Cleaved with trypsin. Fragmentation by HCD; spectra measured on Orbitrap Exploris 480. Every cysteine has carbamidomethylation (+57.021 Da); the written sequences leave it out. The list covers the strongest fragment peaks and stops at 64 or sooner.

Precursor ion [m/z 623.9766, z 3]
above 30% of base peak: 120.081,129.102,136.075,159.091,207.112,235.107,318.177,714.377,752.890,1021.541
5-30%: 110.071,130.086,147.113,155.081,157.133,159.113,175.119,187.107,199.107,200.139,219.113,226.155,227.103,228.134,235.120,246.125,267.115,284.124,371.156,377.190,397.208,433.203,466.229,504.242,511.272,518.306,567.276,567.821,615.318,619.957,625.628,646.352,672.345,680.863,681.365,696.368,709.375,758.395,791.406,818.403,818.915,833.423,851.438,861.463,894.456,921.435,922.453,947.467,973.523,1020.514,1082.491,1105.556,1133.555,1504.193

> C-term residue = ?
It is lysine (K).

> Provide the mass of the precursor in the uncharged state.
(m/z − 1.00728) × 3 = 1868.908 Da.

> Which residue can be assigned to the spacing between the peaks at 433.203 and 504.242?
That is a gap of 71.039, so it matches alanine (A) (residue mass 71.037).

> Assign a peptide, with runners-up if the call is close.
1) AYMSGPELGIHPLAN(+0.98)GGGK - very strong, 99%

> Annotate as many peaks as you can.
ion	m/z
immonium H	110.071
y_1-H2O	129.102
y_1-NH3	130.086
immonium Y	136.075
y_1	147.113
GP internal	155.081
y_2-NH3	187.107
PE-CO internal	199.107
a_2	207.112
PE internal	227.103
b_2	235.107
HP internal	235.120
GPE internal	284.124
y_4	318.177
SGPE internal	371.156
GPEL internal	397.208
y_5	433.203
y_6	504.242
y_11++	511.272
y_12++	567.821
y_14-NH3++	672.345
y_14++	680.863
y_14++ iso1	681.365
y_15++	709.375
y_8	714.377
y_16++	752.890
y_17++	818.403
y_9	851.438
y_11	1021.541

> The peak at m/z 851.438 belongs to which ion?
The ion at m/z 851.438 is y_9, corresponding to the last 9 residues (HPLANGGGK), charge 1+.